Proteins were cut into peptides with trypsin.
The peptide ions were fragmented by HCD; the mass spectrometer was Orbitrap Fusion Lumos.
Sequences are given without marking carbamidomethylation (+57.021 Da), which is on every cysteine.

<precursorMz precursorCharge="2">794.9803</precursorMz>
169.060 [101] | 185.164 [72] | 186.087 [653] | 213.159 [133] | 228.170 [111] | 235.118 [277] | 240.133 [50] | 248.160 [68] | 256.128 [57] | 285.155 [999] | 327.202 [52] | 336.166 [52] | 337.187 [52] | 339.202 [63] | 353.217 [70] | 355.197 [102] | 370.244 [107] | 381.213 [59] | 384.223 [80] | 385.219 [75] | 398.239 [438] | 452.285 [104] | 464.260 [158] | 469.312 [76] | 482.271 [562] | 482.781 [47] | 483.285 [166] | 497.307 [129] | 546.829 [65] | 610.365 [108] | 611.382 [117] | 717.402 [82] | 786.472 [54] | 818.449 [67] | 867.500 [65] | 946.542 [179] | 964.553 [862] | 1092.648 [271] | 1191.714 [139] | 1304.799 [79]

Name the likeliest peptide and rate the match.
GQVLVKPGTVKPHTK
Conf.: 99%

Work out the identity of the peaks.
[(248.160, "y2"), (385.219, "y3"), (482.271, "y4"), (610.365, "y5"), (867.500, "y8"), (964.553, "y9"), (482.781, "y9^2+"), (1092.648, "y10"), (546.829, "y10^2+"), (1191.714, "y11"), (1304.799, "y12"), (186.087, "b2"), (285.155, "b3"), (398.239, "b4"), (497.307, "b5"), (464.260, "y4-H2O"), (946.542, "y9-H2O"), (169.060, "b2-NH3"), (381.213, "b4-NH3"), (353.217, "b7-NH3^2+"), (370.244, "a4"), (469.312, "a5"), (185.164, "VL-CO internal"), (213.159, "VL internal"), (228.170, "VK internal"), (235.118, "PH internal"), (256.128, "PGT internal"), (336.166, "PHT internal"), (355.197, "PGTV internal"), (384.223, "KPGT internal")]

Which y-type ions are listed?
y2, y3, y4, y5, y8, y9, y10, y11 and y12.

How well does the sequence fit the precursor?
Taking 794.9803 as the calculated m/z, the error equals 0.0 ppm.

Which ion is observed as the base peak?
m/z: 285.155 | Ion: b3 | Description: the first 3 residues (GQV), charge 1+